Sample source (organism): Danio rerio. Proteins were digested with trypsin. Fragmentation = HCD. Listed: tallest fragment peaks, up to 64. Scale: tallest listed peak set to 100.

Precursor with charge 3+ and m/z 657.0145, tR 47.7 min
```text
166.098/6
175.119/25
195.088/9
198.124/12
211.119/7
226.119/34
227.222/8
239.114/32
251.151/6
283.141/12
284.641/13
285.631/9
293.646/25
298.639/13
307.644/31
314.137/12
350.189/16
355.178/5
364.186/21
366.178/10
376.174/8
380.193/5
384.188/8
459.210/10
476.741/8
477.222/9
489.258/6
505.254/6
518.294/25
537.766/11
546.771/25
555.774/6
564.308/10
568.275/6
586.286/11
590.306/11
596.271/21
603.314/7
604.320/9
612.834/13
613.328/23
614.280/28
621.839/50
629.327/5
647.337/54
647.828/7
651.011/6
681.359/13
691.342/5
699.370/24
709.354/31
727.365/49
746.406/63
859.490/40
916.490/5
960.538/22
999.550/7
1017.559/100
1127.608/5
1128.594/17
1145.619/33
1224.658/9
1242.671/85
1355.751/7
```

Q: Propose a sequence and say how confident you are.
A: HTHTHLPQGTLVETLER
ID confidence: 0.99
Not ruled out: none

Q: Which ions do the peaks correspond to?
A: 1017.559 y9, 1242.671 y11, 746.406 y6, 647.337 y5, 621.839 y11 2+, 727.365 b6, 859.490 y7, 226.119 internal PQ, 1145.619 y10, 239.114 b2, 307.644 b5 2+, 709.354 b6-H2O, 614.280 b5, 546.771 b10-H2O 2+, 518.294 y4, 175.119 y1, 699.370 a6, 613.328 y11-NH3 2+, 960.538 y8, 364.186 b6 2+, 596.271 b5-H2O, 1128.594 y10-NH3, 298.639 b5-H2O 2+, 612.834 y11-H2O 2+, 198.124 internal PQ-CO, 283.141 internal PQG, 586.286 a5, 459.210 b4-H2O, 564.308 y10-H2O 2+, 477.222 b4, 1224.658 y11-H2O, 476.741 b8 2+, 384.188 internal PQGT, 376.174 b3, 999.550 y9-H2O, 603.314 b11-H2O 2+, 1355.751 y12, 211.119 a2, 489.258 internal HTHL, 555.774 b10 2+, 651.011 parent-H2O 3+, 505.254 b9 2+, 251.151 internal HL, 629.327 y5-H2O, 1127.608 y10-H2O, 355.178 b6-H2O 2+, 916.490 y16 2+

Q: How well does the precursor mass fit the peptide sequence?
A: The deviation from the calculated m/z of 657.0132 is +2.0 ppm.

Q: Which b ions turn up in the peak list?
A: b2, b3, b4, b5, b6, b8, b9 and b10.